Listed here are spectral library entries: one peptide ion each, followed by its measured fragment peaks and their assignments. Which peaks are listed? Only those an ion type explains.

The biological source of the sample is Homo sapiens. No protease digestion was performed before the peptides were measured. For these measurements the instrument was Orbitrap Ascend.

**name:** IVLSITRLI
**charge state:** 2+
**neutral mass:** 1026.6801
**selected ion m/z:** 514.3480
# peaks
(132.102,2) y1
(173.129,2) LS-CO internal
(185.165,38) a2
(201.124,2) LS internal
(213.160,13) b2
(215.140,2) IT internal
(326.245,2) b3
(395.266,2) b4-H2O
(502.335,7) y4
(615.419,10) y5
(702.451,45) y6
(783.508,2) b7
(797.528,2) y7-H2O
(815.536,100) y7
(896.587,2) b8
(914.604,8) y8
Confidence: near certain

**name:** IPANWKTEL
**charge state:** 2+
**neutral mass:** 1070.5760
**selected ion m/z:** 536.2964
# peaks
(132.102,1) y1
(141.102,3) PA-CO internal
(169.097,2) PA internal
(183.149,2) a2
(211.144,2) b2
(231.098,2) TE internal
(243.134,2) y2-H2O
(283.140,2) PAN internal
(469.221,1) PANW internal
(490.286,2) y4
(527.788,1) prec-NH3^2
(530.269,1) NWKT internal
(582.304,1) b5
(597.313,3) PANWK internal
(676.367,5) y5
(790.410,7) y6
(861.448,15) y7
(958.499,100) y8
(1071.586,44) prec
Confidence: near certain

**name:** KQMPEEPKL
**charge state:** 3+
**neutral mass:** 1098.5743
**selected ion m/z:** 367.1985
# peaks
(120.081,100) b2-H2O^2
(132.102,18) y1
(239.151,31) b2-H2O
(240.134,25) b2-NH3
(243.174,19) y2-NH3
(257.161,10) b2
(260.197,27) y2
(356.145,13) PEE internal
(357.250,67) y3
(370.192,15) b3-H2O
(371.176,17) b3-NH3
(388.202,49) b3
(468.283,28) y4-H2O
(597.327,13) y5-H2O
(614.298,13) b5
(712.387,9) y6
Confidence: near certain

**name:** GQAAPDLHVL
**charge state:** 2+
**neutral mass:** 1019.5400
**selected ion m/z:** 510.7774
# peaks
(110.071,7) imm H
(132.102,8) y1
(169.061,26) b2-NH3
(186.087,34) b2
(213.160,9) y2-H2O
(240.098,5) b3-NH3
(257.124,35) b3
(311.136,12) b4-NH3
(328.164,8) b4
(347.200,6) y6^2
(368.230,18) y3
(463.229,18) PDLH internal
(481.313,10) y4
(562.299,40) PDLHV internal
(693.393,100) y6
(764.430,25) y7
(835.466,66) y8
Confidence: near certain

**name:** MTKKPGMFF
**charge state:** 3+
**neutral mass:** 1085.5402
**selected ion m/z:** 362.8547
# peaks
(120.081,100) imm F
(155.082,2) PG internal
(166.087,18) y1
(205.101,6) a2
(233.095,2) b2
(286.122,4) PGM internal
(313.155,1) y2
(414.214,2) KPGM internal
(433.190,5) PGMF internal
(625.352,3) b6-H2O
(643.360,7) b6
(726.366,2) y6
Confidence: near certain